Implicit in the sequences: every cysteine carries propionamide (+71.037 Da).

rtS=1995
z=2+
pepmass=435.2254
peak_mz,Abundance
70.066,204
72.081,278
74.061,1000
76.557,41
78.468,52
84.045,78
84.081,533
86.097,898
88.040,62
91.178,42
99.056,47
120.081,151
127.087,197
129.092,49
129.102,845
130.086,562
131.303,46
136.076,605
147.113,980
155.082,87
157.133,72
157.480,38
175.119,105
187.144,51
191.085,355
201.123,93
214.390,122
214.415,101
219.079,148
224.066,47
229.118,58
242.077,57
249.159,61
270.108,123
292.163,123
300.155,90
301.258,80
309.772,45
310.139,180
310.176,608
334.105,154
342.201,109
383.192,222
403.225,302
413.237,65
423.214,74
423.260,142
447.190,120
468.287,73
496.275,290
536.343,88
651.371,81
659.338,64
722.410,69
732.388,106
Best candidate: M(+15.99)ADILYK - near certain
Chemical formula: C39H64N8O12S
Calculated monoisotopic mass: 868.4364 Da
Error: -0.2 ppm
Share of listed intensity explained: 70%
Bonds covered: 6 of 6
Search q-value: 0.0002
Precursor neutral mass: 868.436 Da
Order not fixed by the main ion series: none
Matched peaks: 147.11 (y1) | 86.10 (imm. L/I) | 129.10 (y1-H2O) | 310.18 (y2) | 136.08 (imm. Y) | 130.09 (y1-NH3) | 84.08 (imm. K-NH3) | 191.09 (a2) | 403.23 (prec-CH4SO++) | 496.28 (b5-CH4SO) | 383.19 (b4-CH4SO) | 334.11 (b3) | 219.08 (b2) | 423.26 (y3) | 292.16 (y2-H2O) | 270.11 (b3-CH4SO) | 447.19 (b4) | 342.20 (internal DIL) | 201.12 (internal DI-CO) | 300.16 (internal ADI) | 536.34 (y4) | 155.08 (b2-CH4SO) | 651.37 (y5) | 722.41 (y6) | 413.24 (internal ADIL) | 659.34 (b6-CH4SO) | 88.04 (imm. D) | 229.12 (internal DI)

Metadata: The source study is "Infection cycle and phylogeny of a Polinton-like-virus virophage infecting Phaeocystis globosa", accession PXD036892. Sample conditions: method: Q Exactive HF. Digestion protease: trypsin. Fragmentation: HCD.